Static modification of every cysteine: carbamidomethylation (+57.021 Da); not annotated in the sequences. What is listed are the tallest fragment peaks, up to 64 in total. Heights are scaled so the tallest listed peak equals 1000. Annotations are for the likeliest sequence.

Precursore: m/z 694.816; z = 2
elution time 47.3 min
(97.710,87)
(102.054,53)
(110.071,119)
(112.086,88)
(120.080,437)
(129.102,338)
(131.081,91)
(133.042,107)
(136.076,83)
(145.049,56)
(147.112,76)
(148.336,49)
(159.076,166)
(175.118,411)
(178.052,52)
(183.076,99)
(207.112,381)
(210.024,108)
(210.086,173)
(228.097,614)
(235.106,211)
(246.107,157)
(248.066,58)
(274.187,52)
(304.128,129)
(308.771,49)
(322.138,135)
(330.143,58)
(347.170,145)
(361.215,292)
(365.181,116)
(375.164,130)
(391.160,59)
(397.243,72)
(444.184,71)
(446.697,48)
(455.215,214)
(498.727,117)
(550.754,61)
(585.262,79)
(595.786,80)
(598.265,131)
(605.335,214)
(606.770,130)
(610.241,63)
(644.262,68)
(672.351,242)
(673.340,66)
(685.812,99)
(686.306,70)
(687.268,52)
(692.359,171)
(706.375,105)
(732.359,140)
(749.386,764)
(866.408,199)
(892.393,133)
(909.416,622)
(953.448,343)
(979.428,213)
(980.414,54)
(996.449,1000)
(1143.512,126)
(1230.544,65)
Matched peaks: 112.086: immonium R-NH3, 120.080: immonium F, 131.081: a2+, 133.042: immonium C(cam), 159.076: b2+, 175.118: y1+, 207.112: int. SF-CO, 228.097: b3-H2O+, 235.106: int. SF, 246.107: b3+, 248.066: int. SC, 274.187: y2+, 304.128: int. SSF-H2O, 322.138: int. SSF, 361.215: y3+, 375.164: b4-H2O+, 446.697: y8-NH3++, 455.215: y8++, 498.727: y9++, 605.335: y5+, 606.770: y11-H2O++, 685.812: prec-H2O++, 686.306: prec-NH3++, 692.359: y6+, 732.359: y7-NH3+, 749.386: y7+, 892.393: y8-NH3+, 909.416: y8+, 979.428: y9-NH3+, 996.449: y9+, 1143.512: y10+, 1230.544: y11+
First choice: ASSFSCGSSR[Deamidated]SVR
How sure: highly likely, 90%
PTMs: citrullination on R10
Chemical formula: C54H89N19O22S
Calculated mass: 1387.6150 Da
Bond coverage: 10 of 12
Order not fixed by the main ion series: A1-S2, S9-R10

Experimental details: The study covers Homo sapiens and Mus musculus. Peptides were generated by digestion with trypsin. What were the spectra measured on? Q Exactive.